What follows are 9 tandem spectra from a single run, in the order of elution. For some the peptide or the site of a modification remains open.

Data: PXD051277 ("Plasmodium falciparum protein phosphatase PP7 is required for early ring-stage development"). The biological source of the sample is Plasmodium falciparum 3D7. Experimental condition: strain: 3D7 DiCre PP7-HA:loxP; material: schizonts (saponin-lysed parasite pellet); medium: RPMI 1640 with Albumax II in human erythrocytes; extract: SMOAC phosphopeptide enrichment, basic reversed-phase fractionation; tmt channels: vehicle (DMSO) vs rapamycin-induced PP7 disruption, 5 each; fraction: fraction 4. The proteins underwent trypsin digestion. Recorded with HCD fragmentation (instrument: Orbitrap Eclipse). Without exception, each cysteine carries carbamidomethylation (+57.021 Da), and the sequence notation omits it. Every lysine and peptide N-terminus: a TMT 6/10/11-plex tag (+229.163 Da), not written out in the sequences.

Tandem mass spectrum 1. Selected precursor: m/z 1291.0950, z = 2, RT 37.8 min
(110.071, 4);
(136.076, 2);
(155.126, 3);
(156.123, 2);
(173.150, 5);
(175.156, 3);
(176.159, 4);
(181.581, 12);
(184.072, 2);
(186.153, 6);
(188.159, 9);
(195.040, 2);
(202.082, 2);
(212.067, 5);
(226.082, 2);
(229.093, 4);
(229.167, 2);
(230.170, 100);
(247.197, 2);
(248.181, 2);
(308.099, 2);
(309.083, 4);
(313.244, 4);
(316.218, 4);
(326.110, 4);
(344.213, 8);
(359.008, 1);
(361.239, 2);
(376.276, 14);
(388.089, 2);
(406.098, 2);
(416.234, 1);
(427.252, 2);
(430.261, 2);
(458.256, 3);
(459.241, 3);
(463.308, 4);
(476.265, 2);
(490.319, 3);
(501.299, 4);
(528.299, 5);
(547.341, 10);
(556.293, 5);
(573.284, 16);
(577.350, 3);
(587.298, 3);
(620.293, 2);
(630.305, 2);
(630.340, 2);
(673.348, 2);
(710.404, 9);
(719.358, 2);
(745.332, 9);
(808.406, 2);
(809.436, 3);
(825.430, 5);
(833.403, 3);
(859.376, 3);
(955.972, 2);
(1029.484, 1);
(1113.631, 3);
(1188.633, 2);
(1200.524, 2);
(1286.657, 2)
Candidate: NNDGDNKS(+79.97)QEDDYGNK isolated at M+1 (near certain, 98%)
Modified residues: phosphorylation on S8; Monoisotopic mass: 2579.1746 Da; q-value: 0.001
Fragment annotation: y1 at 376.276; y2 at 490.319; y3 at 547.341; y4 at 710.404; y5 at 825.430; b1 at 344.213; b2 at 458.256; b3 at 573.284; b4 at 630.305; b5 at 745.332; b6 at 859.376; y5-NH3 at 808.406; a1 at 316.218; a2 at 430.261; Y immonium at 136.076; cleaved tag at 230.170

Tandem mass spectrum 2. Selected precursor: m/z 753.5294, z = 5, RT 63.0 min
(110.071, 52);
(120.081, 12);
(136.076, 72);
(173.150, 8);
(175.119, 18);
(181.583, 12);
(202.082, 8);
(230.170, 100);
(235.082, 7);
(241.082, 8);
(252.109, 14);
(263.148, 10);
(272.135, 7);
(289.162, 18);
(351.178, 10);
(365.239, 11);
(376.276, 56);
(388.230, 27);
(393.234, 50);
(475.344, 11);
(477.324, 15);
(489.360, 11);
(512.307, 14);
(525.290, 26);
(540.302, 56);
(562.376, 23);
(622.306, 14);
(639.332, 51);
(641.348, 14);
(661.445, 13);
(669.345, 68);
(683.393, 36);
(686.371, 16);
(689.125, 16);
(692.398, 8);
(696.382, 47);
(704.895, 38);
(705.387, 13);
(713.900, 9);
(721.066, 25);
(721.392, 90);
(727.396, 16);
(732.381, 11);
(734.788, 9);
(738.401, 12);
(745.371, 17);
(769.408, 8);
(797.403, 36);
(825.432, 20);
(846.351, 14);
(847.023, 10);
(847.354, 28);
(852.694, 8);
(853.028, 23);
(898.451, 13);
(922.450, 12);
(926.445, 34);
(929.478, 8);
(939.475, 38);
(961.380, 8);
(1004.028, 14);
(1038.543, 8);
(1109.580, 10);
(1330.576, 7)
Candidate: YFEQEYGS(+79.97)DQHDQRNNSMDAVNSVNHVNR isolated at M+1 (toss-up, 60%); alternatively YFEQEYGSDQHDQRNNS(+79.97)MDAVNSVNHVNR isolated at M+1 (long shot, 30%)
Positional isomers that this scan does not fully resolve.
Fragment annotation, taking the likeliest candidate: y1 at 175.119; y2 at 289.162; y3 at 388.230; y4 at 525.290; y4++ at 263.148; y5 at 639.332; y6 at 738.401; y7 at 825.432; y8 at 939.475; y9 at 1038.543; y10 at 1109.580; b1 at 393.234; b2 at 540.302; b3 at 669.345; b4 at 797.403; b5 at 926.445; y2-NH3 at 272.135; y5-NH3 at 622.306; y8-NH3 at 922.450; b9-H3PO4 at 1330.576; a1 at 365.239; a2 at 512.307; a3 at 641.348; a4 at 769.408; a5 at 898.451; NS internal at 202.082; NH internal at 252.109; VNH internal at 351.178; H immonium at 110.071; F immonium at 120.081; Y immonium at 136.076; cleaved tag at 230.170

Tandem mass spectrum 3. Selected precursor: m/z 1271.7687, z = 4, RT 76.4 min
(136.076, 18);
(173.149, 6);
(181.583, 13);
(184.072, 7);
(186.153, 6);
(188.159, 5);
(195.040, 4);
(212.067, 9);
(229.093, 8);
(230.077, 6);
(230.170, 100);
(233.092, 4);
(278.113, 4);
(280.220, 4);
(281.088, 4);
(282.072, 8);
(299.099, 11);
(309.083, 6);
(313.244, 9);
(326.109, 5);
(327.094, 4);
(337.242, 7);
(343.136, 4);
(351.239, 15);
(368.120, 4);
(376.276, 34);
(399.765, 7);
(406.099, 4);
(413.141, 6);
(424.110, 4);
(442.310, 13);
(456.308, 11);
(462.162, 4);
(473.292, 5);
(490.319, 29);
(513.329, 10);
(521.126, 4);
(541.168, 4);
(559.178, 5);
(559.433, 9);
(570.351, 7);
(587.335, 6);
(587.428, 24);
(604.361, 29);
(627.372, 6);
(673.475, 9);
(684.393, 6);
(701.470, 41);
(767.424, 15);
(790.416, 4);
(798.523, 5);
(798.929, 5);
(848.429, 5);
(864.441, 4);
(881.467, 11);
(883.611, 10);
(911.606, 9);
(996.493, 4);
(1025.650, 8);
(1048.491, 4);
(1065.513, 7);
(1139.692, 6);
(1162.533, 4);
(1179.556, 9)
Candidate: KNPLNNNNNDDDDNNNDDNNNNYNS(+79.97)DNYNS(+79.97)DNYNNK isolated at M+1 (toss-up, 55%); alternatively KNPLNNNNNDDDDNNNDDNNNNY(+79.97)NSDNYNS(+79.97)DNYNNK isolated at M+1 (long shot, 25%); alternatively KNPLNNNNNDDDDNNNDDNNNNYNSDNY(+79.97)NS(+79.97)DNYNNK isolated at M+1 (long shot, 10%)
Positional isomers that this scan does not fully resolve.
Fragment annotation, taking the likeliest candidate: y1 at 376.276; y2 at 490.319; y3 at 604.361; y4 at 767.424; y5 at 881.467; y6 at 996.493; b1 at 587.428; b2 at 701.470; b2++ at 351.239; b3 at 798.523; b3++ at 399.765; b4 at 911.606; b4++ at 456.308; b5 at 1025.650; b5++ at 513.329; b6 at 1139.692; b6++ at 570.351; b7++ at 627.372; b8++ at 684.393; b10++ at 798.929; y2-NH3 at 473.292; y3-NH3 at 587.335; y5-NH3 at 864.441; y7-H3PO4 at 1065.513; y8-H3PO4 at 1179.556; b10-NH3++ at 790.416; a1 at 559.433; a2 at 673.475; a4 at 883.611; NN internal at 229.093; ND internal at 230.077; NY internal at 278.113; NNN internal at 343.136; Y immonium at 136.076; cleaved tag at 230.170

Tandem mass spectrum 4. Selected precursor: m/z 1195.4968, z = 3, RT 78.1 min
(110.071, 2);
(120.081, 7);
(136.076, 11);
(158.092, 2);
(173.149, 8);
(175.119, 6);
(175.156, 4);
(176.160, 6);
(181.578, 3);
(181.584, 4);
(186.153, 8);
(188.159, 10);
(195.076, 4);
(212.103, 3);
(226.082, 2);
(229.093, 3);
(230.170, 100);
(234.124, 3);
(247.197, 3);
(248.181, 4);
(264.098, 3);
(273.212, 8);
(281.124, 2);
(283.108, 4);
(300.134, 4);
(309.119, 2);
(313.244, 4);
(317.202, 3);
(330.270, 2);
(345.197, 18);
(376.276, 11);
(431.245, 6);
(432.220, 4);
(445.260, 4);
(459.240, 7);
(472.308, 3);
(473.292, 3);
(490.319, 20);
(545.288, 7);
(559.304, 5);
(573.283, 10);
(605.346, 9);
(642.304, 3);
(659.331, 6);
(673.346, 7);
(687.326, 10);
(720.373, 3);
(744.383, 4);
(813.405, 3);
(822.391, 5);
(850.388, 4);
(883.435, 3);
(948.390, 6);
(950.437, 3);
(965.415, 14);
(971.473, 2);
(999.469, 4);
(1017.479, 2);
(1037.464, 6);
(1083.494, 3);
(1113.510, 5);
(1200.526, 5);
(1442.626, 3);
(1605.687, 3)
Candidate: DNNNYDY(+79.97)NENSYDKNS(+79.97)MYDDNK isolated at M+2 (long shot, 35%); alternatively DNNNYDYNENS(+79.97)YDKNS(+79.97)MYDDNK isolated at M+2 (long shot, 25%); alternatively DNNNYDYNENSY(+79.97)DKNS(+79.97)MYDDNK isolated at M+2 (long shot, 20%); alternatively DNNNYDY(+79.97)NENS(+79.97)YDKNSMYDDNK isolated at M+2 (long shot, 10%)
Positional isomers that this scan does not fully resolve.
Fragment annotation, taking the likeliest candidate: y1 at 376.276; y2 at 490.319; y3 at 605.346; y4 at 720.373; y5 at 883.435; b1 at 345.197; b2 at 459.240; b3 at 573.283; b4 at 687.326; b5 at 850.388; b6 at 965.415; y2-H2O at 472.308; y2-NH3 at 473.292; y7-H3PO4 at 1083.494; y13-H3PO4++ at 1017.479; b6-NH3 at 948.390; a1 at 317.202; a2 at 431.245; a3 at 545.288; a4 at 659.331; a5 at 822.391; Y immonium at 136.076; cleaved tag at 230.170

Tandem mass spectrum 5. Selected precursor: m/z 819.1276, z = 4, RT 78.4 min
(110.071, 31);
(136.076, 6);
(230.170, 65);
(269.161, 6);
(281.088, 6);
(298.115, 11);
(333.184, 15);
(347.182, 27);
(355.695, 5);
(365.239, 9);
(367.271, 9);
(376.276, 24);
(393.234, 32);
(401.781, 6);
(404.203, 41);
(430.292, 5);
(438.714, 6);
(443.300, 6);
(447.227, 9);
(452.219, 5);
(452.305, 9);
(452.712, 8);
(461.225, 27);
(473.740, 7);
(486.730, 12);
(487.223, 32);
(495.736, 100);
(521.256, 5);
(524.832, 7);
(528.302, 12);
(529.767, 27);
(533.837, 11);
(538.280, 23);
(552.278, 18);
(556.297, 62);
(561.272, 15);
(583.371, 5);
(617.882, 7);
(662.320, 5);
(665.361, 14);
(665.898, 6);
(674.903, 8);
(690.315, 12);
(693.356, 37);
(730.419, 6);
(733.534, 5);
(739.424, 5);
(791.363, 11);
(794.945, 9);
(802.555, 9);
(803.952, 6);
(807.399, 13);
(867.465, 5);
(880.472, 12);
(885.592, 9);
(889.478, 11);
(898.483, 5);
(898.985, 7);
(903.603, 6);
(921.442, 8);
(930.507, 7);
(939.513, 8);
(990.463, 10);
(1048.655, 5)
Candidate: YYHNNS(+79.97)IVGDQENS(+79.97)VYTS(+79.97)KK (very likely, 95%)
Modified residues: phosphorylation on S6, phosphorylation on S14 and phosphorylation on S18; Monoisotopic mass: 3272.4802 Da
Fragment annotation: y1 at 376.276; y2 at 733.534; y2++ at 367.271; b1 at 393.234; b2 at 556.297; b3 at 693.356; b3++ at 347.182; b4 at 807.399; b4++ at 404.203; b5 at 921.442; b5++ at 461.225; y3-H3PO4 at 802.555; y3-H3PO4++ at 401.781; y4-H3PO4 at 903.603; y4-H3PO4++ at 452.305; y5-H3PO4++ at 533.837; y6-H3PO4++ at 583.371; b5-H2O++ at 452.219; b5-NH3++ at 452.712; b6-H3PO4 at 990.463; b6-H3PO4++ at 495.736; b7-H3PO4++ at 552.278; a1 at 365.239; a2 at 528.302; a3 at 665.361; S(+79.97)I internal at 281.088; H immonium at 110.071; Y immonium at 136.076; cleaved tag at 230.170

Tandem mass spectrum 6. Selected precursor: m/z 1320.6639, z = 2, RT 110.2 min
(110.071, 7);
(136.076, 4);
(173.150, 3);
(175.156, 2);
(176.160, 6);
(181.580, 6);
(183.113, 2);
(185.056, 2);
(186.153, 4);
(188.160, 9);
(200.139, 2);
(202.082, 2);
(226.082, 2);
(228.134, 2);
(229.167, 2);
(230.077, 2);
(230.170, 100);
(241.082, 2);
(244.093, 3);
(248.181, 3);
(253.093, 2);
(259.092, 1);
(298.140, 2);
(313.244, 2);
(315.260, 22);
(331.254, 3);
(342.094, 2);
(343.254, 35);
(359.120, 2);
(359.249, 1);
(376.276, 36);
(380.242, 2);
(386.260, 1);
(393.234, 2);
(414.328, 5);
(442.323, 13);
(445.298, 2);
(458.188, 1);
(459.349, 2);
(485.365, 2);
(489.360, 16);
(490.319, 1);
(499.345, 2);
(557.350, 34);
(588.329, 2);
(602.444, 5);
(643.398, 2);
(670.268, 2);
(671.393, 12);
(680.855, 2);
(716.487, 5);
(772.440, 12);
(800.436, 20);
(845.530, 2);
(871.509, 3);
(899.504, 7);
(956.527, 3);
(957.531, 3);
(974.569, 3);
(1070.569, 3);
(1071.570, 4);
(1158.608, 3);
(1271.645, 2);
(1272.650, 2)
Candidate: LVDNEVGNSNIS(+79.97)DEENIIK (very likely, 95%)
Modified residues: phosphorylation on S12; Monoisotopic mass: 2639.3097 Da; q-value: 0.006
Fragment annotation: y1 at 376.276; y2 at 489.360; y3 at 602.444; y4 at 716.487; y5 at 845.530; y6 at 974.569; b1 at 343.254; b2 at 442.323; b3 at 557.350; b4 at 671.393; b5 at 800.436; b6 at 899.504; b7 at 956.527; b8 at 1070.569; b10 at 1271.645; y1-NH3 at 359.249; a1 at 315.260; a2 at 414.328; a4 at 643.398; a5 at 772.440; a6 at 871.509; NI-CO internal at 200.139; NS internal at 202.082; NE-H2O internal at 226.082; NI internal at 228.134; DN internal at 230.077; EE-H2O internal at 241.082; NE internal at 244.093; EE internal at 259.092; DNE internal at 359.120; VDNE internal at 458.188; cleaved tag at 230.170; b8 isotope at 1071.570; b10 isotope at 1272.650

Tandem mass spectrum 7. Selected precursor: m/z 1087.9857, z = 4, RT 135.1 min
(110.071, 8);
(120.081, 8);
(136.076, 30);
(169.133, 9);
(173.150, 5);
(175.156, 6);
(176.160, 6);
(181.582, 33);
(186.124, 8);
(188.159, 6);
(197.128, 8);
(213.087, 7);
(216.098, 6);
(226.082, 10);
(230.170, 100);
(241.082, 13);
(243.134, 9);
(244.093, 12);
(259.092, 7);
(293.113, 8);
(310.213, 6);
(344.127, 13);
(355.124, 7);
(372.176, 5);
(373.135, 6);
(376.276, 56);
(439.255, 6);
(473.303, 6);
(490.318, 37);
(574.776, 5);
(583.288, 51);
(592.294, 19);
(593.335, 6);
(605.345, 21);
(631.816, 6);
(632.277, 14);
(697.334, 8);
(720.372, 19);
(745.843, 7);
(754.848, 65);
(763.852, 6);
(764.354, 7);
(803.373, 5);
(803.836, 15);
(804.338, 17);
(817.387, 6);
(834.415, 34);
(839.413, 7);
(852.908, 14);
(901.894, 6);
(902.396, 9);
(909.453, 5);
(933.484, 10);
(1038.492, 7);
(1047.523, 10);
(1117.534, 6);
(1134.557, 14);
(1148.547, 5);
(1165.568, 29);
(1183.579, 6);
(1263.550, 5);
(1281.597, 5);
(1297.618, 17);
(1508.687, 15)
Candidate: SRHWGS(+79.97)QDPMDPVLEEYENEENVYSNVNDDNK isolated at M+1 (very likely, 90%)
Modified residues: phosphorylation on S6; Monoisotopic mass: 4346.9105 Da; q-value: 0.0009
Fragment annotation: y1 at 376.276; y2 at 490.318; y3 at 605.345; y4 at 720.372; y5 at 834.415; y6 at 933.484; y7 at 1047.523; y8 at 1134.557; y9 at 1297.618; b2 at 473.303; b8 at 1263.550; b8++ at 632.277; b11++ at 803.836; b13++ at 901.894; y5-NH3 at 817.387; y8-NH3 at 1117.534; b3-NH3 at 593.335; b8-H3PO4 at 1165.568; b8-H3PO4++ at 583.288; b9-H3PO4++ at 631.816; b10-H3PO4++ at 697.334; b11-H3PO4 at 1508.687; b11-H3PO4++ at 754.848; b12-H3PO4++ at 803.373; b13-H3PO4++ at 852.908; b14-H3PO4++ at 909.453; b16-H3PO4++ at 1038.492; PV-CO internal at 169.133; PV internal at 197.128; DP internal at 213.087; QD-CO internal at 216.098; EE-H2O internal at 241.082; LE internal at 243.134; QD internal at 244.093; EE internal at 259.092; EY internal at 293.113; PVL internal at 310.213; DPM internal at 344.127; ENE-H2O internal at 355.124; LEE internal at 372.176; ENE internal at 373.135; PVLE internal at 439.255; H immonium at 110.071; Y immonium at 136.076; cleaved tag at 230.170; b11++ isotope at 804.338; b13++ isotope at 902.396

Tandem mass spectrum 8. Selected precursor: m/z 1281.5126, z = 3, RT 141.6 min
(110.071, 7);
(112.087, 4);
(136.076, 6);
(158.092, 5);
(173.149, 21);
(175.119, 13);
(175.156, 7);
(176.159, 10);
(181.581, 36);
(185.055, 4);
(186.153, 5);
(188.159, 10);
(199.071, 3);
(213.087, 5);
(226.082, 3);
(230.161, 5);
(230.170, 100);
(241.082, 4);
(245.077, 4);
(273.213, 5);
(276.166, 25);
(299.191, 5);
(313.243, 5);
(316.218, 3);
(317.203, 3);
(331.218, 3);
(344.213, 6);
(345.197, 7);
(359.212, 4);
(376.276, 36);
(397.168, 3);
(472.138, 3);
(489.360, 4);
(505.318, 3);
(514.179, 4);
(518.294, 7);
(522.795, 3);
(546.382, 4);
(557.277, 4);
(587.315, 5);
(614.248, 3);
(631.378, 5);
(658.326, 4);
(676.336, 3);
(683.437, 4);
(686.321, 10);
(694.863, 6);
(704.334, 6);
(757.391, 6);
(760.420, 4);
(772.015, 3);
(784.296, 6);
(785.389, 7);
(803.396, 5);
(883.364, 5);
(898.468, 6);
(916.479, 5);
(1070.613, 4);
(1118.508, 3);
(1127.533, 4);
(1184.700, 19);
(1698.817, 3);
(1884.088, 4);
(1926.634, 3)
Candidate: S(+79.97)EEEVIANDS(+79.97)S(+79.97)NTNVDS(+79.97)DVDEQRELLETR (long shot, 30%); alternatively S(+79.97)EEEVIANDS(+79.97)SNT(+79.97)NVDS(+79.97)DVDEQRELLETR (long shot, 20%); alternatively S(+79.97)EEEVIANDS(+79.97)S(+79.97)NT(+79.97)NVDSDVDEQRELLETR (long shot, 20%); alternatively S(+79.97)EEEVIANDSS(+79.97)NT(+79.97)NVDS(+79.97)DVDEQRELLETR (long shot, 15%)
Positional isomers that this scan does not fully resolve.
Fragment annotation, taking the likeliest candidate: y1 at 175.119; y2 at 276.166; y4 at 518.294; y5 at 631.378; y6 at 760.420; y8++ at 522.795; y9++ at 587.315; b1 at 397.168; b4 at 784.296; b5 at 883.364; y1-NH3 at 158.092; b3-H3PO4 at 557.277; b4-H3PO4 at 686.321; b5-H3PO4 at 785.389; b6-H3PO4 at 898.468; R-NH3 immonium at 112.087; cleaved tag at 230.170

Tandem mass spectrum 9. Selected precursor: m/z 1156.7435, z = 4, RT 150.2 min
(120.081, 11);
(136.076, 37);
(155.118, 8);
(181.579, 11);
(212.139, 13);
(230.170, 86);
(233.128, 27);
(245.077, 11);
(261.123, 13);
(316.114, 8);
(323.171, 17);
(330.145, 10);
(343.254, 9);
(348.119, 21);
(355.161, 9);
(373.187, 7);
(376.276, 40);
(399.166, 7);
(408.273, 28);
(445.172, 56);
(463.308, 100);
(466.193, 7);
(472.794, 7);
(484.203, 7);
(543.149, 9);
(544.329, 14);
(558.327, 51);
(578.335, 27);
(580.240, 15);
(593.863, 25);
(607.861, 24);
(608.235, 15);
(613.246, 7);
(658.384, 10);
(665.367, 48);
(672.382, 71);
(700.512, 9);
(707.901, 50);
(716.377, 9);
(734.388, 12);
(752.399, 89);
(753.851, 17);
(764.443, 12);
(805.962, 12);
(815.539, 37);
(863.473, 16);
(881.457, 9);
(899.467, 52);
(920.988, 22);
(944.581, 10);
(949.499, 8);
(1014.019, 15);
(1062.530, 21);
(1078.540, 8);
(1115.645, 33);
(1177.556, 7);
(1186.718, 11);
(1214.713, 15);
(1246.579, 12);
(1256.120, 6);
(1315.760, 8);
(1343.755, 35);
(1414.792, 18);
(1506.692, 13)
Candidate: LKDEGNVEALT(+79.97)DDGEEGS(+79.97)INEADPYS(+79.97)DYFSSDSK (near certain, 98%)
Modified residues: phosphorylation on T11, phosphorylation on S18 and phosphorylation on S26; Monoisotopic mass: 4622.9636 Da
Fragment annotation: y1 at 376.276; y2 at 463.308; y3 at 578.335; y4 at 665.367; y5 at 752.399; y6 at 899.467; y7 at 1062.530; y8 at 1177.556; b1 at 343.254; b2 at 700.512; b3 at 815.539; b3++ at 408.273; b4 at 944.581; b4++ at 472.794; b6 at 1115.645; b6++ at 558.327; b7 at 1214.713; b7++ at 607.861; b8 at 1343.755; b8++ at 672.382; b9 at 1414.792; b9++ at 707.901; b10++ at 764.443; y5-H2O at 734.388; y6-H2O at 881.457; y9-H3PO4 at 1246.579; y11-H3PO4 at 1506.692; y11-H3PO4++ at 753.851; b11-H3PO4++ at 805.962; b12-H3PO4++ at 863.473; b13-H3PO4++ at 920.988; b14-H3PO4++ at 949.499; b15-H3PO4++ at 1014.019; b16-H3PO4++ at 1078.540; a7 at 1186.718; a8 at 1315.760; PY-CO internal at 233.128; DE internal at 245.077; PY internal at 261.123; GEE internal at 316.114; DPYS(+79.97) internal at 543.149; F immonium at 120.081; Y immonium at 136.076; cleaved tag at 230.170